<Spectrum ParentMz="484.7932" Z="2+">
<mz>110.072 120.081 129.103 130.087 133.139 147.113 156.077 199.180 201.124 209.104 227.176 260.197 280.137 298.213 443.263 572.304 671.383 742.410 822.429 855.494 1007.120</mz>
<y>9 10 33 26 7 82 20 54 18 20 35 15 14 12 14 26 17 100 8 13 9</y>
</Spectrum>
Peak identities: 129.103 (y1-H2O+); 130.087 (y1-NH3+); 147.113 (y1+); 199.180 (a2+); 201.124 (y2-NH3+); 227.176 (b2+); 298.213 (b3+); 443.263 (y5+); 572.304 (y6+); 742.410 (y8+); 855.494 (y9+)
Best candidate: LLAVEGPAAK
Certainty: almost certain, 99%
Molecular formula: C44H77N11O13; Mass error: +1.7 ppm; Intensity explained: 76%; Cleavages seen: 6 of 9; From protein: Protein RRP5 homolog (PDCD11, Q14690); Protein's organism: Homo sapiens; Specificity: one end was not made by the enzyme; Stretches of unproven order: G6-A9

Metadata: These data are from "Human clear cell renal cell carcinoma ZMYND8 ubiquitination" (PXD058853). In terms of species, the sample is from Homo sapiens. The sample: strain: HEK293T; material: cell lysate immunoprecipitate; genotype: overexpression of tagged ZMYND8, ubiquitin and SPOP. The digesting enzyme was trypsin. Run on LTQ Orbitrap Elite. Fragment peaks have been charge-reduced to 1+ wherever their charge could be determined.